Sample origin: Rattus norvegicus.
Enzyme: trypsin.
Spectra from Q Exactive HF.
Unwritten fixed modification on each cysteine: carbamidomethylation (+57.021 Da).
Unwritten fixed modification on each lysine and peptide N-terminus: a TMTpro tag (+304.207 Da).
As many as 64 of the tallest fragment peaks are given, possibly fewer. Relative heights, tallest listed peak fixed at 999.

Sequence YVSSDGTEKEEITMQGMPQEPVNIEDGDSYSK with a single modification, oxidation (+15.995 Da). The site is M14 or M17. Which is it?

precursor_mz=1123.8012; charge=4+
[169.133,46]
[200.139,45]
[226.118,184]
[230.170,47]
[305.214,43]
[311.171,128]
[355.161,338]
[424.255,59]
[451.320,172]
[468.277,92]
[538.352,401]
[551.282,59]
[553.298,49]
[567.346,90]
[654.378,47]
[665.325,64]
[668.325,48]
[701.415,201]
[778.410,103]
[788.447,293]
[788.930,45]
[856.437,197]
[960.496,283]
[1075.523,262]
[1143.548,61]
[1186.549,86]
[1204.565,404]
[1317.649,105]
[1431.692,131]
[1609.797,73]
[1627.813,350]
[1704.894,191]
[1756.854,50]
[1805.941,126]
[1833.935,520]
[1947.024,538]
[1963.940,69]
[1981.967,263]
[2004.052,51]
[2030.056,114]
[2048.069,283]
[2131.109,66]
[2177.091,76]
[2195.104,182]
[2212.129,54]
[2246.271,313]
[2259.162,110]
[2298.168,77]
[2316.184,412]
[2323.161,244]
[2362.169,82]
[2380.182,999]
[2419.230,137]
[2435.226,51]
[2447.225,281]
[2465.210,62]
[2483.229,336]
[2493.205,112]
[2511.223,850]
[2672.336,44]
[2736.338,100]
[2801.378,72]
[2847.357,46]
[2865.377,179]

The site of modification is M14; the peptide is YVSSDGTEKEEITM[Oxidation]QGMPQEPVNIEDGDSYSK. Evidence: b_14 at 2195.104, b_15 at 2323.161 and b_16 at 2380.182. Fits M14. Does not fit M17.

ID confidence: 0.95
Annotation:
ion	m/z
y_1 +K	451.320
y_2 +S	538.352
y_3 +Y	701.415
y_4 +S	788.447
y_6 +GD	960.496
y_7 +D	1075.523
y_8 +E	1204.565
y_9 +I	1317.649
y_10 +N	1431.692
y_12 +PV	1627.813
y_13 +E	1756.854
y_15 +PQ	1981.967
b_1 +Y	468.277
b_2 +V	567.346
b_3 +S	654.378
b_5 +SD	856.437
b_8 +GTE	1143.548
b_10 +KE	1704.894
b_11 +E	1833.935
b_12 +I	1947.024
b_13 +T	2048.069
b_14 +M[Oxidation]	2195.104
b_15 +Q	2323.161
b_16 +G	2380.182
b_17 +M	2511.223
b_19 +PQ	2736.338
b_20 +E	2865.377
y_8-H2O	1186.549
y_12-H2O	1609.797
y_15-H2O	1963.940
b_13-H2O	2030.056
b_14-CH4SO	2131.109
b_14-H2O	2177.091
b_15-CH4SO	2259.162
b_16-CH4SO	2316.184
b_16-H2O	2362.169
b_17-CH4SO	2447.225
b_17-H2O	2493.205
b_19-CH4SO	2672.336
b_20-CH4SO	2801.378
b_20-H2O	2847.357
a_11	1805.941
a_17	2483.229
int. PQ	226.118
int. PVN	311.171
int. PQE	355.161
int. PVNI	424.255
int. PQEPV	551.282
int. PVNIE	553.298
int. PQEPVN	665.325
int. PVNIED	668.325
tag ion	305.214